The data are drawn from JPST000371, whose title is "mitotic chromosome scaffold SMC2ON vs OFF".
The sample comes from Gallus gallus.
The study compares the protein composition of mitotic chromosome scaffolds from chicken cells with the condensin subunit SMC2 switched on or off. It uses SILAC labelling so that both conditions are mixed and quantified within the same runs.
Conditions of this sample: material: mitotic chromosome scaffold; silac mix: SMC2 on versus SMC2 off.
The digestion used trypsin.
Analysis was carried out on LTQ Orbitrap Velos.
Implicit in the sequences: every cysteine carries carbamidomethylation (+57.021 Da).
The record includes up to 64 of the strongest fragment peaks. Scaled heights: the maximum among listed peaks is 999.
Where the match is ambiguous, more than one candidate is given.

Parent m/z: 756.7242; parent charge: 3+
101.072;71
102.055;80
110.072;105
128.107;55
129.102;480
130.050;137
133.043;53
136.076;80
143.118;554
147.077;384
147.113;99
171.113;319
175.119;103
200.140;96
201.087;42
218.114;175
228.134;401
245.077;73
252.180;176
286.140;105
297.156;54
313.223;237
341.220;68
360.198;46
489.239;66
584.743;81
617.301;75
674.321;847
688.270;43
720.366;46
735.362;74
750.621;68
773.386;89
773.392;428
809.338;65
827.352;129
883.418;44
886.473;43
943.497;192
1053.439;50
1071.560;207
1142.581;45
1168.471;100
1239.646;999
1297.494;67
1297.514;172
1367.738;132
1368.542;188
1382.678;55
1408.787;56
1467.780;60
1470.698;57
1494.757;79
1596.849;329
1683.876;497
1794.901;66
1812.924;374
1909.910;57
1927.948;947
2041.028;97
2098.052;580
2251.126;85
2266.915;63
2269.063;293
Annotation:
ion	m/z
y1 +R	175.119
y3 +NA	360.198
y4 +E	489.239
y5 +Q	617.301
y6 +G	674.321
y7 +V	773.392
y8 +L	886.473
y9 +G	943.497
y11 +GA	1071.560
y12 +A	1142.581
y13 +P	1239.646
y14 +K	1367.738
y17 +GTA	1596.849
y18 +S	1683.876
y19 +E	1812.924
y20 +D	1927.948
y21 +L	2041.028
y22 +G	2098.052
b2 +GL	171.113
b3 +G	228.134
b4 +L	341.220
y19-H2O	1794.901
b10-H2O	883.418
a2	143.118
a3	200.140
a4	313.223
int(DE)	245.077
int(GLD)	286.140
int(PAGA)	297.156
imm. Q	101.072
imm. E	102.055
Assignment: GLGLDESGTAKPAGAGLVGQENAR
ID confidence: 0.99
Also possible: none close
PTMs: none; Molecular formula: C94H158N30O35; Monoisotopic mass: 2267.1506 Da; Intensity explained: 68%; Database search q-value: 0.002